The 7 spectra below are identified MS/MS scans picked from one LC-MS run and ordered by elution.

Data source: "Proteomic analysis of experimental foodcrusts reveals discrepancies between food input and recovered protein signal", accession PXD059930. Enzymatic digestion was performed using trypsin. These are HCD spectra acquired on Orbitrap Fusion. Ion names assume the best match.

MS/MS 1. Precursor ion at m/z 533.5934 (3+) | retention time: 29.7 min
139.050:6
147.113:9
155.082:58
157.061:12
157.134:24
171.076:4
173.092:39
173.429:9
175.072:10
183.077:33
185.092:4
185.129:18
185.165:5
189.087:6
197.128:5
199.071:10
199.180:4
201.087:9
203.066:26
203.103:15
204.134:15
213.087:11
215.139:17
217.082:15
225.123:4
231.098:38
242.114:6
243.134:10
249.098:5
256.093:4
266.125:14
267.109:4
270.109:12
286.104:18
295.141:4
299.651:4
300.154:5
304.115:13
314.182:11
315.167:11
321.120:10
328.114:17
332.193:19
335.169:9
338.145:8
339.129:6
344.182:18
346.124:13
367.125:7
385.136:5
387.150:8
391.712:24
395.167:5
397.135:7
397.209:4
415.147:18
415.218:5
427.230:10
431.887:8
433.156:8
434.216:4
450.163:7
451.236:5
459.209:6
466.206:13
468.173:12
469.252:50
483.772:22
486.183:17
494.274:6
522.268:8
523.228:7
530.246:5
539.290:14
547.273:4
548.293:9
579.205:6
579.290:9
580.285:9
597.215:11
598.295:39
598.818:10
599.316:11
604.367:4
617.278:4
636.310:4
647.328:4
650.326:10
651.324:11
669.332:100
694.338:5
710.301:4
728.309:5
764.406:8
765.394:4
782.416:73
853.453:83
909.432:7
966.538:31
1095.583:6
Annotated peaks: 147.113 y1 +K, 204.134 y2 +G, 332.193 y3 +Q, 469.252 y4 +H, 598.295 y5 +E, 299.651 y5²⁺, 669.332 y6 +A, 335.169 y6²⁺, 782.416 y7 +L, 391.712 y7²⁺, 853.453 y8 +A, 427.230 y8²⁺, 966.538 y9 +L, 483.772 y9²⁺, 1095.583 y10 +E, 548.293 y10²⁺, 598.818 y11²⁺ +T, 201.087 b2 +EA, 314.182 y3-H2O, 315.167 y3-NH3, 580.285 y5-H2O, 651.324 y6-H2O, 764.406 y7-H2O, 765.394 y7-NH3, 539.290 y10-H2O²⁺, 647.328 y12-H2O²⁺, 183.077 b2-H2O, 270.109 b3-H2O, 385.136 b4-H2O, 486.183 b5-H2O, 728.309 b7-H2O, 173.092 a2, 157.134 internal-LA-CO, 175.072 internal-SD-CO, 185.129 internal-LA, 189.087 internal-DT-CO, 199.071 internal-DT-H2O, 203.066 internal-SD, 203.103 internal-TE-CO, 213.087 internal-TE-H2O, 215.139 internal-EL-CO, 217.082 internal-DT, 225.123 internal-EL-H2O, 231.098 internal-TE, 243.134 internal-EL, 249.098 internal-EH-H2O, 266.125 internal-HQ, 267.109 internal-EH, 286.104 internal-SDT-H2O, 304.115 internal-SDT, 328.114 internal-DTE-H2O, 338.145 internal-AEH, 344.182 internal-TEL, 346.124 internal-DTE, 395.167 internal-EHQ, 415.218 internal-TELA, 433.156 internal-SDTE, 459.209 internal-DTEL, 466.206 internal-AEHQ, 599.316 y11²⁺ 13C
Matches:
  EASDTELALAEHQGK (99%)
Source protein: NAD(P)H dehydrogenase (quinone) (BVRB_011380, A0A0J8B5L8); Residues: 238-252; Organism: Beta vulgaris; Residues the ladder does not order: E1-A2, S3-D4

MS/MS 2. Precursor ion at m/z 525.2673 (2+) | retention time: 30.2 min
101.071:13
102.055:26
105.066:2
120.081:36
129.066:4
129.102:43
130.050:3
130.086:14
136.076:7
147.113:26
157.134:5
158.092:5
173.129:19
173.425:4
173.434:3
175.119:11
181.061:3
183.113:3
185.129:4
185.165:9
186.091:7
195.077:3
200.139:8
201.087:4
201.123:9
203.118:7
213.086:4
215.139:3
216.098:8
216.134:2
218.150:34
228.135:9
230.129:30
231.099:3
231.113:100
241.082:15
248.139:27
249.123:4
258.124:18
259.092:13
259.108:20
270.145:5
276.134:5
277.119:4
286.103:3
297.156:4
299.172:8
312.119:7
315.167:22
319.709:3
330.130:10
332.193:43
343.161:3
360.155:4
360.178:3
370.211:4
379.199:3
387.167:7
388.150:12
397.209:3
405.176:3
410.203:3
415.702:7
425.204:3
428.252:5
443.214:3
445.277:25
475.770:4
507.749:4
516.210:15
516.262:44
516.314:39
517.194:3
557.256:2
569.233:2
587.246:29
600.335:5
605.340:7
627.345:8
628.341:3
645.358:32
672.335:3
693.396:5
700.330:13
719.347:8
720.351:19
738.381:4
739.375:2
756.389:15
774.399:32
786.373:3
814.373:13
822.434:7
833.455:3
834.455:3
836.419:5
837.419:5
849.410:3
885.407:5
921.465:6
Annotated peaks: 147.113 y1 +K, 218.150 y2 +A, 332.193 y3 +N, 445.277 y4 +L, 516.314 y5 +A, 645.358 y6 +E, 774.399 y7 +E, 921.465 y8 +F, 276.134 b2 +QF, 405.176 b3 +E, 129.102 y1-H2O, 130.086 y1-NH3, 200.139 y2-H2O, 201.123 y2-NH3, 315.167 y3-NH3, 428.252 y4-NH3, 627.345 y6-H2O, 756.389 y7-H2O, 258.124 b2-H2O, 259.108 b2-NH3, 387.167 b3-H2O, 388.150 b3-NH3, 516.210 b4-H2O, 517.194 b4-NH3, 587.246 b5-H2O, 700.330 b6-H2O, 814.373 b7-H2O, 885.407 b8-H2O, 101.071 a1, 248.139 a2, 516.262 precursor-H2O²⁺, 157.134 internal-AL-CO, 185.129 internal-AL, 201.087 internal-EA, 228.135 internal-LN, 231.099 internal-EE-CO, 241.082 internal-EE-H2O, 249.123 internal-FE-CO, 259.092 internal-EE, 277.119 internal-FE, 299.172 internal-ALN, 312.119 internal-EEA-H2O, 330.130 internal-EEA, 370.211 internal-ALNA, 443.214 internal-EEAL, 102.055 imm(E), 120.081 imm(F)
Matches:
  QFEEALNAK (99%)
Source protein: Dienelactone hydrolase domain-containing protein (BVRB_5g124140, A0A0J8B9V6); Residues: 184-192; Organism: Beta vulgaris; Residues the ladder does not order: none

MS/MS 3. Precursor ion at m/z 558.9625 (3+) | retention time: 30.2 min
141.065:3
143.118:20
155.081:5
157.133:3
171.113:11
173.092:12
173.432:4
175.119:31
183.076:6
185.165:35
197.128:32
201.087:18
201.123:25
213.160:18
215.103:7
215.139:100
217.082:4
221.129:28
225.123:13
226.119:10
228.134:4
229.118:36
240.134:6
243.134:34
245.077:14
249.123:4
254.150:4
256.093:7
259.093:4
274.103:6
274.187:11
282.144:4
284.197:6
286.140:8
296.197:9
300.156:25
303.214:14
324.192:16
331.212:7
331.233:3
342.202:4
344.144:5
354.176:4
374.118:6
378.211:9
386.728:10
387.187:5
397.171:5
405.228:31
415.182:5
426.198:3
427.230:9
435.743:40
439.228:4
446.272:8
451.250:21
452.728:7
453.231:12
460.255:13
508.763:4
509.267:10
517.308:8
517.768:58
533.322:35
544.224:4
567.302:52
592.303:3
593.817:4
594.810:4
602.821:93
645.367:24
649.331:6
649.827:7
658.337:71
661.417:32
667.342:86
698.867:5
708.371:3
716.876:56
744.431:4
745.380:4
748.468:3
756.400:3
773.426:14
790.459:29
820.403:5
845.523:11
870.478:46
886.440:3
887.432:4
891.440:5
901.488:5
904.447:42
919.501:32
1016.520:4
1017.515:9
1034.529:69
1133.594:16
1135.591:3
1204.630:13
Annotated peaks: 175.119 y1 +R, 274.187 y2 +V, 405.228 y3 +M, 533.322 y4 +K, 661.417 y5 +K, 331.212 y5²⁺, 790.459 y6 +E, 919.501 y7 +E, 460.255 y7²⁺, 1034.529 y8 +D, 517.768 y8²⁺, 1133.594 y9 +V, 567.302 y9²⁺, 1204.630 y10 +A, 602.821 y10²⁺, 667.342 y11²⁺ +E, 716.876 y12²⁺ +V, 243.134 b2 +EL, 342.202 b3 +V, 386.728 y6-H2O²⁺, 901.488 y7-H2O, 451.250 y7-H2O²⁺, 1016.520 y8-H2O, 508.763 y8-H2O²⁺, 593.817 y10-H2O²⁺, 658.337 y11-H2O²⁺, 225.123 b2-H2O, 324.192 b3-H2O, 453.231 b4-H2O, 215.139 a2, 143.118 internal-AV-CO, 171.113 internal-AV, 173.092 internal-EA-CO, 183.076 internal-EA-H2O, 185.165 internal-LV-CO, 201.087 internal-EA, 201.123 internal-VE-CO, 213.160 internal-LV, 215.103 internal-VD, 217.082 internal-DE-CO, 229.118 internal-VE, 245.077 internal-DE, 259.093 internal-EE, 282.144 internal-VEA-H2O, 286.140 internal-AVD, 300.156 internal-VEA, 344.144 internal-VDE, 374.118 internal-DEE, 387.187 internal-EEK, 415.182 internal-EAVD
Matches:
  ELVEAVDEEKKMVR (99%)
Source protein: Major latex like protein homolog (Q949M0); Residues: 71-84; Organism: Beta vulgaris; Residues the ladder does not order: E1-L2
Probable co-eluting peptide: TFPQQAGTIR [z=2] - 249.123 b2, 446.272 y4, 517.308 y5, 645.367 y6, 773.426 y7, 870.478 y8

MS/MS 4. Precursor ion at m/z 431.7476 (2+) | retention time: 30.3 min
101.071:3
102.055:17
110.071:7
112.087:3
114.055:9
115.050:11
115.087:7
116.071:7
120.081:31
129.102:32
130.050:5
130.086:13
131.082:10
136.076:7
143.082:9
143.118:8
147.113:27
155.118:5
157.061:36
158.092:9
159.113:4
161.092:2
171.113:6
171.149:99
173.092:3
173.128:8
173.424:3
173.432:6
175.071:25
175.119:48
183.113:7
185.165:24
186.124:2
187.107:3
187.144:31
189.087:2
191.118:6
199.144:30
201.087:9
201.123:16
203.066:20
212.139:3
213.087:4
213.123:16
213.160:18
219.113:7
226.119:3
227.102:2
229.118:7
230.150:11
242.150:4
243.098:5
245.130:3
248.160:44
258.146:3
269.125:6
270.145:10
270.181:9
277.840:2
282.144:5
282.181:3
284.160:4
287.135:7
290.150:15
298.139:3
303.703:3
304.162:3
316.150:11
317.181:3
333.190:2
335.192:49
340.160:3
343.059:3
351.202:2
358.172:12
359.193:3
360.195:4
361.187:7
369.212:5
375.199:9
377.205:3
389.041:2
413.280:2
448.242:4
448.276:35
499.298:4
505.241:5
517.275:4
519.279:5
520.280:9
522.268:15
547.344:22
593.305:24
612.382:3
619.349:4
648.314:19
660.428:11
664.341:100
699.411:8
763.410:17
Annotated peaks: 147.113 y1 +K, 248.160 y2 +T, 335.192 y3 +S, 448.276 y4 +I, 547.344 y5 +V, 660.428 y6 +L, 203.066 b2 +SD, 316.150 b3 +L, 129.102 y1-H2O, 130.086 y1-NH3, 230.150 y2-H2O, 317.181 y3-H2O, 298.139 b3-H2O, 175.071 a2
Matches:
  SDLVISTK (85%)
  SDIVISTK (10%)
Mass alone cannot separate the I and L versions.
Source protein: Probable voltage-gated potassium channel subunit beta (BVRB_2g045440, A0A0J8BDJ6); Residues: 75-82; Organism: Beta vulgaris; Residues the ladder does not order: S1-D2
Probable co-eluting peptide: VVAAFAER [z=2] - 175.119 y1, 199.144 b2, 270.181 b3, 304.162 y2, 375.199 y3, 522.268 y4, 593.305 y5, 664.341 y6, 763.410 y7

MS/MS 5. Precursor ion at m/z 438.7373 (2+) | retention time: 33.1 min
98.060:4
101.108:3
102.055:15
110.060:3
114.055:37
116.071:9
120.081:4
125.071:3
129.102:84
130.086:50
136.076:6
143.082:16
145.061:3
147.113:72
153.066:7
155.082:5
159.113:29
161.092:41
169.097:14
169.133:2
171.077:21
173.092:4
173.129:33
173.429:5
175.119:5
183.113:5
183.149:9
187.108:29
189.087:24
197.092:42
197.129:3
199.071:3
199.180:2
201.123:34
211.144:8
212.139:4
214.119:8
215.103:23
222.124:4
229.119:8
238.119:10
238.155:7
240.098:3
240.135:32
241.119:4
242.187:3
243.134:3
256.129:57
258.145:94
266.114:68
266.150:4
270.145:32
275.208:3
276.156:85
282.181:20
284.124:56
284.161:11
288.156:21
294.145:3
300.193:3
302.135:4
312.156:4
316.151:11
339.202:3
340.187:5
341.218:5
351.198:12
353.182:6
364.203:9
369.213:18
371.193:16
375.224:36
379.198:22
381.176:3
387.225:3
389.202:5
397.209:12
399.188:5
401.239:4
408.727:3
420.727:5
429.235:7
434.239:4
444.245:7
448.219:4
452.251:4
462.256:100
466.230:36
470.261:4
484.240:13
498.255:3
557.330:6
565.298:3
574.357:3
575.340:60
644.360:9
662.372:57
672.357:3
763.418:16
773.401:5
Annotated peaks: 147.113 y1 +K, 276.156 y2 +E, 375.224 y3 +V, 462.256 y4 +S, 575.340 y5 +L, 662.372 y6 +S, 763.418 y7 +T, 114.055 b1 +[+42.0106]-A, 215.103 b2 +T, 302.135 b3 +S, 129.102 y1-H2O, 130.086 y1-NH3, 258.145 y2-H2O, 444.245 y4-H2O, 557.330 y5-H2O, 644.360 y6-H2O, 197.092 b2-H2O, 284.124 b3-H2O, 397.209 b4-H2O, 484.240 b5-H2O, 187.108 a2, 161.092 internal-TS-CO, 171.077 internal-TS-H2O, 173.129 internal-SL-CO, 183.113 internal-SL-H2O, 189.087 internal-TS, 201.123 internal-SL, 229.119 internal-VE, 270.145 internal-SLS-H2O, 282.181 internal-LSV-H2O, 288.156 internal-SLS, 300.193 internal-LSV, 316.151 internal-SVE, 387.225 internal-SLSV, 389.202 internal-TSLS, 429.235 internal-LSVE, 101.108 imm(K), 102.055 imm(E)
Matches:
  [+42.0106]-ATSLSVEK (99%)
Source protein: Adenosylhomocysteinase (BVRB_3g065500, A0A0J8CM32); Residues: 2-9; Organism: Beta vulgaris; Residues the ladder does not order: none

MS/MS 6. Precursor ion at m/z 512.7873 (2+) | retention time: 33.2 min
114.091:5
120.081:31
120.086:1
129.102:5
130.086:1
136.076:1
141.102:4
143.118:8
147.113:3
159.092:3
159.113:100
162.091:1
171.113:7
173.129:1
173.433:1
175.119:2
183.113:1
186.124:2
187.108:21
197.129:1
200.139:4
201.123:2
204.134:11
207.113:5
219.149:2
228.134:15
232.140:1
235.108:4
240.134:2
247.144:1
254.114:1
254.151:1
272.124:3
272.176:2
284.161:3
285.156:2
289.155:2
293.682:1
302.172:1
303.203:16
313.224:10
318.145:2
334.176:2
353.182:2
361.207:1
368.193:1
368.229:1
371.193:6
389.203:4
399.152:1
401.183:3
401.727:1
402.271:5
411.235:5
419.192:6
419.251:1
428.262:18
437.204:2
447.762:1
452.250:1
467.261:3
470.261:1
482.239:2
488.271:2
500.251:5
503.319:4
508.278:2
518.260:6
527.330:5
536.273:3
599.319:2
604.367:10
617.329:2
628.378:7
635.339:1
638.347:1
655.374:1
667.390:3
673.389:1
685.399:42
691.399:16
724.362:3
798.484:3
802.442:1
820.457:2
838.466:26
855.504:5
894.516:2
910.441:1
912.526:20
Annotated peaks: 147.113 y1 +K, 204.134 y2 +G, 303.203 y3 +V, 402.271 y4 +V, 503.319 y5 +T, 604.367 y6 +T, 691.399 y7 +S, 838.466 y8 +F, 187.108 b2 +SV, 334.176 b3 +F, 129.102 y1-H2O, 130.086 y1-NH3, 186.124 y2-H2O, 293.682 y6-H2O²⁺, 673.389 y7-H2O, 820.457 y8-H2O, 159.113 a2, 173.129 internal-TV-CO, 183.113 internal-TV-H2O, 201.123 internal-TV, 207.113 internal-FS-CO, 219.149 internal-VF-CO, 235.108 internal-FS, 247.144 internal-VF, 284.161 internal-TTV-H2O, 302.172 internal-TTV, 389.203 internal-STTV, 437.204 internal-FSTT, 120.081 imm(F)
Matches:
  SVFSTTVVGK (99%)
Source protein: Nitrile-specifier protein 5 (BVRB_9g206540, A0A0J8BM28); Residues: 224-233; Organism: Beta vulgaris; Residues the ladder does not order: S1-V2

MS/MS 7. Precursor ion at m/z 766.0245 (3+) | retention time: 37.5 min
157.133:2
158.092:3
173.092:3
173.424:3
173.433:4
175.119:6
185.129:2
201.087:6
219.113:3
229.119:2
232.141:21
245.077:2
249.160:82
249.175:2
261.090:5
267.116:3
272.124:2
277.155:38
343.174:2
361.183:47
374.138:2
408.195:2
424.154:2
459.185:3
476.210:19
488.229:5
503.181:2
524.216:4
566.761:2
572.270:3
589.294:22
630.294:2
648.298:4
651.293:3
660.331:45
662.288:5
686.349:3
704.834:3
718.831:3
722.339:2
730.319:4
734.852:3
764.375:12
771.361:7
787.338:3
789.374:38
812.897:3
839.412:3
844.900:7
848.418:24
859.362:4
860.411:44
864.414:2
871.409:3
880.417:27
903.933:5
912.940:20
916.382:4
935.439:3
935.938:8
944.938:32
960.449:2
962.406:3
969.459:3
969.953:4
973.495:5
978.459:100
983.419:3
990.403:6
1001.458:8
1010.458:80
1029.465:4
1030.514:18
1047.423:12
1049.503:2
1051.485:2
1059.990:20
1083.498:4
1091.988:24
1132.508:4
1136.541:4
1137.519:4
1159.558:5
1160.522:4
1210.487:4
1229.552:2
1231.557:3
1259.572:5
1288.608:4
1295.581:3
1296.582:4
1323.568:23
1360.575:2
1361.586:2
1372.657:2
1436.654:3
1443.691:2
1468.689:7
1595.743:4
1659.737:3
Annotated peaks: 175.119 y1 +R, 232.141 y2 +G, 361.183 y3 +E, 476.210 y4 +D, 589.294 y5 +I, 660.331 y6 +A, 789.374 y7 +E, 860.411 y8 +A, 973.495 y9 +L, 1030.514 y10 +G, 1159.558 y11 +E, 1288.608 y12 +E, 844.900 y15²⁺ +RPM[+15.9949], 880.417 y16²⁺ +A, 944.938 y17²⁺ +E, 630.294 y17³⁺, 1010.458 y18²⁺ +M, 1091.988 y19²⁺ +Y, 277.155 b2 +LY, 408.195 b3 +M, 764.375 b6 +EAR, 1323.568 b11, 662.288 b11²⁺, 1436.654 b12 +L, 718.831 b12²⁺, 158.092 y1-NH3, 343.174 y3-H2O, 459.185 y4-NH3, 572.270 y5-NH3, 771.361 y7-H2O, 1468.689 y14-CH4SO, 812.897 y15-CH4SO²⁺, 848.418 y16-CH4SO²⁺, 871.409 y16-H2O²⁺, 912.940 y17-CH4SO²⁺, 935.938 y17-H2O²⁺, 978.459 y18-CH4SO²⁺, 1001.458 y18-H2O²⁺, 1059.990 y19-CH4SO²⁺, 1259.572 b11-CH4SO, 1372.657 b12-CH4SO, 1443.691 b13-CH4SO, 249.160 a2, 1295.581 a11, 157.133 internal-LA-CO, 173.092 internal-EA-CO, 185.129 internal-LA, 201.087 internal-EA, 229.119 internal-ID, 245.077 internal-DE, 261.090 internal-ME, 272.124 internal-AEA, 374.138 internal-PM[+15.9949]E, 424.154 internal-YME, 488.229 internal-MEAR, 503.181 internal-PM[+15.9949]EE, 1296.582 a11 13C
Matches:
  LYMEARPM[+15.9949]EEGLAEAIDEGR (99%)
Source protein: Elongation factor 2 (O23755); Residues: 587-606; Organism: Beta vulgaris; Residues the ladder does not order: P7-M8